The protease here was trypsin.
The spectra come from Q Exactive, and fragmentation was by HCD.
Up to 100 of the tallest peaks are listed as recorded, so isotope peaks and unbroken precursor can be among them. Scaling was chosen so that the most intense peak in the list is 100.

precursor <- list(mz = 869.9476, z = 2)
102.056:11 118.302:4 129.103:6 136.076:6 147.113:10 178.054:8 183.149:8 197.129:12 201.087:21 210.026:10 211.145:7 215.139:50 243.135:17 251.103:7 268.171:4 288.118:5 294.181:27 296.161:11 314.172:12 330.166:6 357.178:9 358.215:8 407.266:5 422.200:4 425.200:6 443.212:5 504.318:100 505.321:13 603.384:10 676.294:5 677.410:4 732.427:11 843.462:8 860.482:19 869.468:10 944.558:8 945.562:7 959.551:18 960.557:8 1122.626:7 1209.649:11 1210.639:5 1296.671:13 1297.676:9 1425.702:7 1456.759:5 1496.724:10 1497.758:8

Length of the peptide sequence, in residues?
The peptide is 15 residues long.

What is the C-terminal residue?
Lysine (K).

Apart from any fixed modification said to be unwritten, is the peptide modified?
Nope.

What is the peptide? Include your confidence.
EIAESSYVQEVPIFK (99%)

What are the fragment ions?
* 147.113 = y1
* 294.181 = y2
* 407.266 = y3
* 504.318 = y4
* 603.384 = y5
* 732.427 = y6
* 860.482 = y7
* 959.551 = y8
* 1122.626 = y9
* 1209.649 = y10
* 1296.671 = y11
* 1425.702 = y12
* 243.135 = b2
* 314.172 = b3
* 443.212 = b4
* 129.103 = y1-H2O
* 843.462 = y7-NH3
* 296.161 = b3-H2O
* 425.200 = b4-H2O
* 102.056 = a1
* 215.139 = a2
* 183.149 = int PI-CO
* 197.129 = int VP
* 201.087 = int AE
* 211.145 = int PI
* 251.103 = int SY
* 288.118 = int AES
* 357.178 = int VQE
* 136.076 = imm. Y
* 505.321 = y4 13C
* 960.557 = y8 13C
* 1297.676 = y11 13C

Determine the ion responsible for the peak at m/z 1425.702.
At m/z 1425.702 the ion is y12, which denotes the last 12 residues (ESSYVQEVPIFK), charge 1+.

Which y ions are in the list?
y1, y2, y3, y4, y5, y6, y7, y8, y9, y10, y11 and y12.

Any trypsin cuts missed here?
No site was missed.